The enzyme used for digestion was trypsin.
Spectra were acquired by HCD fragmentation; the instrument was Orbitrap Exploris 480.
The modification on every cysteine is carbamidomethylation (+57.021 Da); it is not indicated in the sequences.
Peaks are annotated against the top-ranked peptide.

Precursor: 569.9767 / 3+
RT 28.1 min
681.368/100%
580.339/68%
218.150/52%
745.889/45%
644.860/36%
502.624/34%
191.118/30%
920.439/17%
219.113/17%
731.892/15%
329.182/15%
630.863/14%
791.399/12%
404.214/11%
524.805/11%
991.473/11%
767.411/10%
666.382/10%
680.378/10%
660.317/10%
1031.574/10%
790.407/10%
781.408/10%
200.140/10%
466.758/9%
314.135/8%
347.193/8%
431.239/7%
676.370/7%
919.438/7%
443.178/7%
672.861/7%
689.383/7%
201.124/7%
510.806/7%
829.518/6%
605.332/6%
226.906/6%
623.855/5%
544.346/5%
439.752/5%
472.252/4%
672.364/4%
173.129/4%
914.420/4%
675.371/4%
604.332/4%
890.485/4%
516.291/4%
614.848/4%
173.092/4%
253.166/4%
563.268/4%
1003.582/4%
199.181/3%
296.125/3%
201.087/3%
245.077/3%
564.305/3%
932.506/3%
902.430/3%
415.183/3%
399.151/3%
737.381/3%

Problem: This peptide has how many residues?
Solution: Length: 15 residues.

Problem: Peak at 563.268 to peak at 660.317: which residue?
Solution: The difference is 97.049, which corresponds to proline (P), residue mass 97.053.

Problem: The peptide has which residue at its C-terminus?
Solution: Lysine, written K.

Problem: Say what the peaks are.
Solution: y2 +AK at 218.150, y3 +E at 347.193, y5 +TD at 563.268, y6 +P at 660.317, y13^3 at 502.624, b4 at 472.252, b7^2 +HLR at 439.752, b9^2 +AV at 524.805, b11^2 +PT at 623.855, b12^2 +D at 681.368, b13^2 +E at 745.889, b14^2 +A at 781.408, y2-H2O at 200.140, y2-NH3 at 201.124, y3-H2O at 329.182, b7-NH3^2 at 431.239, b8-NH3 at 932.506, b8-NH3^2 at 466.758, b9-NH3 at 1031.574, b9-NH3^2 at 516.291, b11-H2O^2 at 614.848, b12-H2O^2 at 672.364, b12-NH3^2 at 672.861, b13-NH3^2 at 737.381, parent-NH3^3 at 564.305, int. EA-CO at 173.092, int. EA at 201.087, int. DE at 245.077, int. PTD-H2O at 296.125, int. PTD at 314.135, int. PTDE at 443.178

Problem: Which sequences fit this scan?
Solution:
1. SDLRHLRAVPTDEAK [0.99]